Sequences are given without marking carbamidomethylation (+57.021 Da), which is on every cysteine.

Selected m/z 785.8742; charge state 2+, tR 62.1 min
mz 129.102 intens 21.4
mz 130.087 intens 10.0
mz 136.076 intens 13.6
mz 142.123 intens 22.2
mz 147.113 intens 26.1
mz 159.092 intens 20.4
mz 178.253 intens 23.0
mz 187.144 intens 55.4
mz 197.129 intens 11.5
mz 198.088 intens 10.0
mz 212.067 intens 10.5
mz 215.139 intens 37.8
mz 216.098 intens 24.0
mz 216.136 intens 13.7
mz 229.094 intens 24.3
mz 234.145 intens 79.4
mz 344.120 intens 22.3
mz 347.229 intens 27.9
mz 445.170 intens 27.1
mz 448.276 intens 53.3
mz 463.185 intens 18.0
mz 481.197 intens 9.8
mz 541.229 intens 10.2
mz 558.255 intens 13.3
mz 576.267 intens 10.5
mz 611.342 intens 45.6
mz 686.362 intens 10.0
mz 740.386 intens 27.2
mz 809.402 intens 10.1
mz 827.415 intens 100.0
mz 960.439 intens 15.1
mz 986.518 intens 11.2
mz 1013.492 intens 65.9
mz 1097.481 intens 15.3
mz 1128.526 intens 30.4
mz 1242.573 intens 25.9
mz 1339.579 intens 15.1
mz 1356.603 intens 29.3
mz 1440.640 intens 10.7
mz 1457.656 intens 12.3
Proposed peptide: ITNNDWSEYTISK, confident, 99%
PTMs: none
Molecular formula: C69H103N17O25
Monoisotopic mass: 1569.7311 Da
Precursor error: +1.7 ppm
Explained intensity: 87%
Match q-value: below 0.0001
Stretches of unproven order: none
Assigned peaks:
147.113  y1
234.145  y2
347.229  y3
448.276  y4
611.342  y5
740.386  y6
827.415  y7
1013.492  y8
1128.526  y9
1242.573  y10
1356.603  y11
1457.656  y12
215.139  b2
558.255  b5
129.102  y1-H2O
130.087  y1-NH3
216.136  y2-H2O
809.402  y7-H2O
1339.579  y11-NH3
1440.640  y12-NH3
197.129  b2-H2O
541.229  b5-NH3
187.144  a2
198.088  TN-H2O internal
216.098  TN internal
229.094  NN internal
344.120  NND internal
445.170  TNND internal
481.197  SEYT internal
136.076  Y immonium
159.092  W immonium

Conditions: In terms of species, the sample is from Moorella thermoacetica ATCC 39073. Experimental condition: strain: ATCC 39073. Digestion: trypsin. Data were collected with HCD fragmentation on Orbitrap Fusion Lumos.